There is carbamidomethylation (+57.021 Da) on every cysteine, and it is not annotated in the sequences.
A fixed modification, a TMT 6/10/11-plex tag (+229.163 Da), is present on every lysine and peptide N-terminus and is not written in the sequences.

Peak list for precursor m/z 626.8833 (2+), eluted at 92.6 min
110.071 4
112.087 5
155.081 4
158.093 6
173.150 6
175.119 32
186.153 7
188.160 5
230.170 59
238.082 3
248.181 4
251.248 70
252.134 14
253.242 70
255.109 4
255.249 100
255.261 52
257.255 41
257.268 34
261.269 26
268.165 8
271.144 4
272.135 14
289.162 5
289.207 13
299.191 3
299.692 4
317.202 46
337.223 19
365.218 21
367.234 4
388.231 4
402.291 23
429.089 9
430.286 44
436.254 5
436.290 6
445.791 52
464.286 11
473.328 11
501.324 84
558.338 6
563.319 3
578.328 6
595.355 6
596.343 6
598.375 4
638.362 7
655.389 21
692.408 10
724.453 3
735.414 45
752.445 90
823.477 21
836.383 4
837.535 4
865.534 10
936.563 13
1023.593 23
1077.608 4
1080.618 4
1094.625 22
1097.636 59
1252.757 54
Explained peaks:
ion	m/z
y1	175.119
y2	289.162
y3	388.231
y5	558.338
y6	655.389
y8	823.477
y9	936.563
b1	317.202
b2	430.286
b3	501.324
b4	598.375
b6	752.445
b7	865.534
y1-NH3	158.093
y2-NH3	272.135
y6-NH3	638.362
y7-NH3	735.414
a1	289.207
a2	402.291
a3	473.328
a6	724.453
a7	837.535
precursor	1252.757
int PPG	252.134
int PGI	268.165
int PPGI	365.218
int PGIV	367.234
int PPGIV	464.286
int PPGIVN	578.328
Imm-R-NH3	112.087
tag ion	230.170
Suggested sequence: SLAPPGIVNR (confidence 0.99)
PTMs: only the fixed ones
Elemental formula: C53[13C]4H98N15[15N]O15
Theoretical neutral mass: 1251.7502 Da
Bond coverage: 9 of 9
Source protein: NADH dehydrogenase [ubiquinone] 1 subunit C2 (A0A3Q2ECA6)
Location: 10-19
Measured neutral mass: 1251.752 Da
Order taken from the database: none

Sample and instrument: The sample was sourced from Cyprinodon variegatus. The sample: run type: fraction series; material: liver; sex: male; TMT mix: 5 ethinyl estradiol 100 ng/L pools and 5 solvent control (DMSO) pools; time: 7 days exposure. Peptides were produced with trypsin as the protease. Measured on LTQ Orbitrap Elite.